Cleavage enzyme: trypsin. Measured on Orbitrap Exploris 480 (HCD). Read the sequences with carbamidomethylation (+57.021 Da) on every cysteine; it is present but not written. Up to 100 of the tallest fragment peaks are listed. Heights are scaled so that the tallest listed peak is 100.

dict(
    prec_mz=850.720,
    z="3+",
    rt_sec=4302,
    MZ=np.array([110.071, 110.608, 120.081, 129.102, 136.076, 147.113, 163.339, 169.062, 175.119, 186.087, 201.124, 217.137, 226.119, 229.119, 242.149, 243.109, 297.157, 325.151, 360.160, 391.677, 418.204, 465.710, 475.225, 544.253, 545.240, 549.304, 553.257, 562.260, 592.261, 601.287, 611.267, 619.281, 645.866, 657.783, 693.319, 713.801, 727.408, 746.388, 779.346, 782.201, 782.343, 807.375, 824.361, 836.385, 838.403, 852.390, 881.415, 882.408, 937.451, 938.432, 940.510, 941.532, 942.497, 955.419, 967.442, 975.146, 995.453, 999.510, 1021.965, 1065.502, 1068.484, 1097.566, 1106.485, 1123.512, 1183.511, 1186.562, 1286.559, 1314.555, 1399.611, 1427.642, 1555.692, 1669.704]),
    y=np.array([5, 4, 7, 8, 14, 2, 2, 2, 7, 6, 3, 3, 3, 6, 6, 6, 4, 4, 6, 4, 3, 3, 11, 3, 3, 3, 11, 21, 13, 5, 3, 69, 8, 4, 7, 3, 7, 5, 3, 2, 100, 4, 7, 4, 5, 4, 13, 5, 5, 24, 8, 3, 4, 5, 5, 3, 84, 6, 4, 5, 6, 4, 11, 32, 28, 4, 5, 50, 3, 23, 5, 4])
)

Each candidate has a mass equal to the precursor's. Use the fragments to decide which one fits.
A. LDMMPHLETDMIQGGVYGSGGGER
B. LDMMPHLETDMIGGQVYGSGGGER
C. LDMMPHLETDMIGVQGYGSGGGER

A, which is LDMMPHLETDMIQGGVYGSGGGER. Matched fragment ions of the b and y series: 22 for A, 19 for B and 18 for C.

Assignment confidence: 99%
Peak labels:
110.07  immonium H
136.08  immonium Y
175.12  y1
186.09  int. QG
201.12  a2
229.12  b2
242.15  int. IQ
243.11  int. QGG
360.16  b3
391.68  y8++
418.20  y4
475.23  y5
544.25  y6-H2O
545.24  y6-NH3
553.26  y12-H2O++
562.26  y6
592.26  b10++
619.28  y7
657.78  b11++
693.32  int. PHLETD
782.34  y8
838.40  b7
881.42  y9
938.43  y10
967.44  b8
995.45  y11
1021.97  y20-NH3++
1068.48  b9
1106.49  y12-NH3
1123.51  y12
1183.51  b10
1286.56  a11
1314.56  b11
1427.64  b12
1555.69  b13